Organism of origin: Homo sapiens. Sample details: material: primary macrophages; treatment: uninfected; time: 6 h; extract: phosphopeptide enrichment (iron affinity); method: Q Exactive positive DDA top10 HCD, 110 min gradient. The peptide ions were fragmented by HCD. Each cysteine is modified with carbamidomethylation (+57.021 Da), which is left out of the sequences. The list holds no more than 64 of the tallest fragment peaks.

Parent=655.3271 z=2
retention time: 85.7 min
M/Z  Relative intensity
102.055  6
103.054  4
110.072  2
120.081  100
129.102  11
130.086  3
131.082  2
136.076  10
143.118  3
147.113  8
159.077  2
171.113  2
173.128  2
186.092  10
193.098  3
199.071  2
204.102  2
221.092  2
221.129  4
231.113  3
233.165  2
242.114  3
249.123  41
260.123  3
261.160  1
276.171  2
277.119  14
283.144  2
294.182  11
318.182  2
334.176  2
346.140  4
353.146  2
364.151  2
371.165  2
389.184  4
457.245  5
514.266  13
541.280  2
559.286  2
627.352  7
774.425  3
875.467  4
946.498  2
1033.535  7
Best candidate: FESATFLGYFK
Confidence in the match: 0.99
Modifications: none
Monoisotopic mass: 1308.6390 Da
Mass error: +0.5 ppm
Protein: Gelsolin (GSN, P06396)
Position in protein: 152-162
Taxon: Homo sapiens
Precursor neutral mass: 1308.640 Da
Peak annotations: [(102.055, "immonium E"), (120.081, "immonium F"), (129.102, "y1-H2O"), (130.086, "y1-NH3"), (131.082, "internal-SA-CO"), (136.076, "immonium Y"), (143.118, "internal-LG-CO"), (147.113, "y1"), (159.077, "internal-SA"), (171.113, "internal-LG"), (193.098, "internal-GY-CO"), (221.092, "internal-GY"), (233.165, "internal-FL-CO"), (242.114, "internal-SAT-H2O"), (249.123, "a2"), (260.123, "internal-SAT"), (261.160, "internal-FL"), (276.171, "y2-H2O"), (277.119, "b2"), (294.182, "y2"), (318.182, "internal-FLG"), (334.176, "internal-LGY"), (346.140, "b3-H2O"), (364.151, "b3"), (457.245, "y3"), (514.266, "y4"), (627.352, "y5"), (774.425, "y6"), (875.467, "y7"), (946.498, "y8"), (1033.535, "y9")]